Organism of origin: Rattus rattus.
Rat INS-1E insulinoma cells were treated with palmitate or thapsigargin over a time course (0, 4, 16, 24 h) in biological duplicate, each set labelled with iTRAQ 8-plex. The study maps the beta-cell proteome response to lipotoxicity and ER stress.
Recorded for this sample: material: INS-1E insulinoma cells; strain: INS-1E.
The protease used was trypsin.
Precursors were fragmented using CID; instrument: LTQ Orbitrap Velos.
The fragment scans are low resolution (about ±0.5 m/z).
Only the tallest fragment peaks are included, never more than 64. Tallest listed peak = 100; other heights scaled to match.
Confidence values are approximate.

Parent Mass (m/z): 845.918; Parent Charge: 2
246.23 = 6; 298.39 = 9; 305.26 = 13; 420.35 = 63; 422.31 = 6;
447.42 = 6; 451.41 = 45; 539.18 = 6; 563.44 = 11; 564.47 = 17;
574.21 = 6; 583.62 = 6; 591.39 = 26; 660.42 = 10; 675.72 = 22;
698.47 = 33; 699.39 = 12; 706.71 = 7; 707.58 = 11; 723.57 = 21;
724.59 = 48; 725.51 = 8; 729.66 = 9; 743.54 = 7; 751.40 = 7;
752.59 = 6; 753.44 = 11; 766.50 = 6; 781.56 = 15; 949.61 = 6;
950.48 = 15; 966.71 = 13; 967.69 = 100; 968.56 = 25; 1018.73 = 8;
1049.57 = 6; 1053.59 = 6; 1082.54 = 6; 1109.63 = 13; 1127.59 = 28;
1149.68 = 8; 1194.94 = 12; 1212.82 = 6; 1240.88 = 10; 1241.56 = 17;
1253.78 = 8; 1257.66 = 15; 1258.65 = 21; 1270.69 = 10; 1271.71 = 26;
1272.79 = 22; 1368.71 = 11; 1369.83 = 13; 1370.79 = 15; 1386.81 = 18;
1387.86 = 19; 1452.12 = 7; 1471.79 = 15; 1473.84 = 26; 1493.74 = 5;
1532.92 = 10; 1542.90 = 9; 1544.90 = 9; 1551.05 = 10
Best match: (+304.21)-DGNC(+57.02)TDC(+57.02)IK(+304.21)
Confidence in the match: 99%
PTMs: an iTRAQ 8-plex tag on the N-terminus, carbamidomethylation on C4, carbamidomethylation on C7 and an iTRAQ 8-plex tag on K9
Chemical formula: C54[13C]14H115N19[15N]2O24S2
Theoretical neutral mass: 1689.8276 Da
Matched intensity: 47%
Bonds covered: 6 of 8
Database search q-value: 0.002
What each peak is: 420.35 b1+, 451.41 y1+, 563.44 a3+, 564.47 y2+, 591.39 b3+, 707.58 y3-NH3+, 724.59 y3+, 725.51 y3+ M+1, 751.40 b4+, 949.61 b6-H2O+, 950.48 b6-NH3+, 967.69 b6+, 968.56 b6+ M+1, 1082.54 y6-H2O+, 1127.59 b7+, 1253.78 y8-H2O+, 1271.71 y8+, 1272.79 y8+ M+1